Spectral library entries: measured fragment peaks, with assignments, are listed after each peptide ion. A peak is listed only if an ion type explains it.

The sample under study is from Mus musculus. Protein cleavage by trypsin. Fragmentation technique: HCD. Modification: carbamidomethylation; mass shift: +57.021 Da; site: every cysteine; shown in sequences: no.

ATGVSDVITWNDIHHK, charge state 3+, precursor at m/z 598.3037
129.103 [76] (y1-H2O)
130.087 [19] (y1-NH3)
145.097 [64] (a2)
147.113 [41] (y1)
155.082 [24] (b2-H2O)
159.092 [32] (imm. W)
173.092 [47] (b2)
212.103 [44] (b3-H2O)
284.171 [30] (y2)
302.135 [53] (int VSD)
316.171 [24] (y5-H2O++)
359.156 [25] (int GVSD)
421.231 [29] (y3)
525.759 [15] (y8++)
534.318 [16] (y4)
582.306 [18] (y9++)
630.305 [15] (b7)
649.345 [18] (y5)
732.864 [37] (y12++)
763.386 [36] (y6)
810.911 [20] (y14++)
949.467 [57] (y7)
1050.510 [100] (y8)
1163.590 [40] (y9)
Probability: 99%

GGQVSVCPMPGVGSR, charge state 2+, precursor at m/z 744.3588
133.043 [13] (imm. C(cam))
175.119 [33] (y1)
215.114 [8] (a3)
243.109 [73] (b3)
314.179 [12] (a4)
319.172 [15] (y3)
342.176 [14] (b4)
411.199 [13] (b5-H2O)
429.206 [9] (b5)
510.261 [8] (b6-H2O)
572.315 [41] (y6)
800.406 [100] (y8)
960.439 [91] (y9)
1059.507 [31] (y10)
1146.538 [84] (y11)
Probability: 99%

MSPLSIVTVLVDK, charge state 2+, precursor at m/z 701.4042
104.053 [16] (imm. M)
129.103 [30] (y1-H2O)
130.086 [22] (y1-NH3)
147.113 [38] (y1)
191.086 [20] (a2)
219.080 [19] (b2)
262.141 [18] (y2)
280.166 [17] (int SPL-H2O)
298.176 [33] (int SPL)
361.209 [20] (y3)
474.299 [14] (y4)
583.369 [17] (y11-H2O++)
592.371 [31] (y11++)
592.875 [31] (y11++ isotope)
674.411 [38] (y6)
773.478 [49] (y7)
886.557 [35] (y8)
973.596 [100] (y9)
1183.730 [19] (y11)
Probability: 99%